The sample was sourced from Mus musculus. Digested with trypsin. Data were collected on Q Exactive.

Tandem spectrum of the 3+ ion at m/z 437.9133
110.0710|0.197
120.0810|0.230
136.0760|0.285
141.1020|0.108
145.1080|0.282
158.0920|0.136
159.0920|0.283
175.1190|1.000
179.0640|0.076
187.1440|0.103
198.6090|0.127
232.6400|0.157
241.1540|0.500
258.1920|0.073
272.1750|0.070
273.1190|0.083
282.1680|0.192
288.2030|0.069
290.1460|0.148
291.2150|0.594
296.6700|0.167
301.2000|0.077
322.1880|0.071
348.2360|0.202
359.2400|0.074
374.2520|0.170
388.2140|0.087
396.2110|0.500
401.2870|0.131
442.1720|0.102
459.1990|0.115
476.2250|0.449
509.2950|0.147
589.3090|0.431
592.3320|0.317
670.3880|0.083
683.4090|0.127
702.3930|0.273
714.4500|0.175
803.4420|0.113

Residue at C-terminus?
Arginine (R)

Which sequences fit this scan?
(itraq4)-HNITLLWDR (99%)

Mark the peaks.
| m/z | ion |
|---|---|
| 175.12 | y1 |
| 396.21 | b2 |
| 476.23 | y3 |
| 589.31 | y4 |
| 592.33 | b4-H2O |
| 159.09 | W immonium |
| 145.11 | intact tag |
| 702.39 | y5 |
| 110.07 | H immonium |
| 282.17 | b1 |
| 296.67 | b4-H2O++ |
| 290.15 | y2 |
| 509.30 | b3 |
| 158.09 | y1-NH3 |
| 198.61 | b2++ |
| 459.20 | y3-NH3 |
| 803.44 | y6 |
| 273.12 | y2-NH3 |

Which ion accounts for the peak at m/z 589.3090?
Ion y4 is the peak at m/z 589.3090: the last 4 residues (LWDR), charge 1+.